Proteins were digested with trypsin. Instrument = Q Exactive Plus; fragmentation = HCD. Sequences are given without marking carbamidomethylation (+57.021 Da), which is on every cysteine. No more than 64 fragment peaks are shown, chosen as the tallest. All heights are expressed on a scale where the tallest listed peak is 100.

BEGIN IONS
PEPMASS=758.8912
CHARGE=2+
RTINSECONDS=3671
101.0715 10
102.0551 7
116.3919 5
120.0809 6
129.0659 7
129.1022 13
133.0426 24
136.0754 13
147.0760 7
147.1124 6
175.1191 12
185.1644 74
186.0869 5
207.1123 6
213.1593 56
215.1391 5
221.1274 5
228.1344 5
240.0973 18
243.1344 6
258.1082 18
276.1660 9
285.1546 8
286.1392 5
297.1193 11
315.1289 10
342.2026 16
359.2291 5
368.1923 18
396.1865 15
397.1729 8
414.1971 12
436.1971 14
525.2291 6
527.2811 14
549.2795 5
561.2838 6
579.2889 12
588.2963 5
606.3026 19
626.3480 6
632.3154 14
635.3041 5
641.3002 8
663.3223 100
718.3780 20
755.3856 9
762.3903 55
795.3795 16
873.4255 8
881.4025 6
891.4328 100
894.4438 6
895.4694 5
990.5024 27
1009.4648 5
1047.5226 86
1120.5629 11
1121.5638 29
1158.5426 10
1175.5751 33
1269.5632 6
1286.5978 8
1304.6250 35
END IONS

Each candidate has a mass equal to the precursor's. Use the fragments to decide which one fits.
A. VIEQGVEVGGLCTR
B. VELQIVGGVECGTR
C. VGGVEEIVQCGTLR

Option A: VIEQGVEVGGLCTR. Matching the b and y ions to the spectrum gives 18 for A, 6 for B and 2 for C.

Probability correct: 99%
Peak labels:
663.3223	y6
891.4328	y8
1047.5226	y10
185.1644	a2
213.1593	b2
762.3903	y7
1304.6250	y12
1175.5751	y11
990.5024	y9
133.0426	imm(C(cam))
606.3026	y5
258.1082	int(EQ)
240.0973	int(EQ-H2O)
342.2026	b3
527.2811	b5
436.1971	y3
579.2889	y11-H2O(2+)
175.1191	y1
414.1971	int(EQGV)
297.1193	int(EQG-H2O)
101.0715	imm(Q)
315.1289	int(EQG)
755.3856	b7
276.1660	y2
285.1546	int(QGV)
873.4255	y8-H2O
102.0551	imm(E)
243.1344	int(IE)
626.3480	b6
228.1344	int(GGL)
588.2963	y11(2+)
286.1392	int(GVE)
215.1391	int(IE-CO)
549.2795	y4
186.0869	int(QG)